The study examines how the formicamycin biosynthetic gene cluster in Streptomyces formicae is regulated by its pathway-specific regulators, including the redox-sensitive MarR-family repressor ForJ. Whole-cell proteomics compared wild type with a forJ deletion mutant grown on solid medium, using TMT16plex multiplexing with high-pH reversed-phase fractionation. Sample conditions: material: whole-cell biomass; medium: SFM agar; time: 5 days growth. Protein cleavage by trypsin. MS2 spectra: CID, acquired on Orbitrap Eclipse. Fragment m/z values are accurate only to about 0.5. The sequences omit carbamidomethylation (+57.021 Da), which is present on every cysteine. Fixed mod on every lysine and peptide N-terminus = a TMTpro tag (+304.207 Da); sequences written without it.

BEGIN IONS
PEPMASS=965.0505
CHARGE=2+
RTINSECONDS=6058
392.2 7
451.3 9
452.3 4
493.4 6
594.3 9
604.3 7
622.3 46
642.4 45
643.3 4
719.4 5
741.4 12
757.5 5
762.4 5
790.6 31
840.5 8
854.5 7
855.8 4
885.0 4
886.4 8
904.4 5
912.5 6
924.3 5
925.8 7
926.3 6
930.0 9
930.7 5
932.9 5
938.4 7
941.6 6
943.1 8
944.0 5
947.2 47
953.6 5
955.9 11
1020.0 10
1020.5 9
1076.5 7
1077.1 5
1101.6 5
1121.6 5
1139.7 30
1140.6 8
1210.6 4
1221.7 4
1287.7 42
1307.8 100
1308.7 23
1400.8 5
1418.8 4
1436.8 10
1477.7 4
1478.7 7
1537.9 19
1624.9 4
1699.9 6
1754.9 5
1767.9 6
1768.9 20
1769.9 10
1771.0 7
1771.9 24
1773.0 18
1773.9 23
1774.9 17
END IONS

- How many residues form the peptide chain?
  It has 16 residues.

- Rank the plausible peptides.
  STEPAPTLADLAGLLR
How sure: very strong

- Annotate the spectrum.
  y6 (642.4), y7 (757.5), y9 (941.6), y11 (1139.7), y12 (1210.6), y13 (1307.8), y14 (1436.8), y15 (1537.9), b1 (392.2), b2 (493.4), b3 (622.3), b4 (719.4), b5 (790.6), b8 (1101.6), b10 (1287.7), b11 (1400.8), b15 (1754.9), y11-H2O (1121.6), y14-H2O (1418.8), b3-H2O (604.3), b14-NH3 (1624.9), a3 (594.3), a5 (762.4), precursor-H2O(2+) (955.9), y6 iso1 (643.3), y11 iso1 (1140.6), y13 iso1 (1308.7)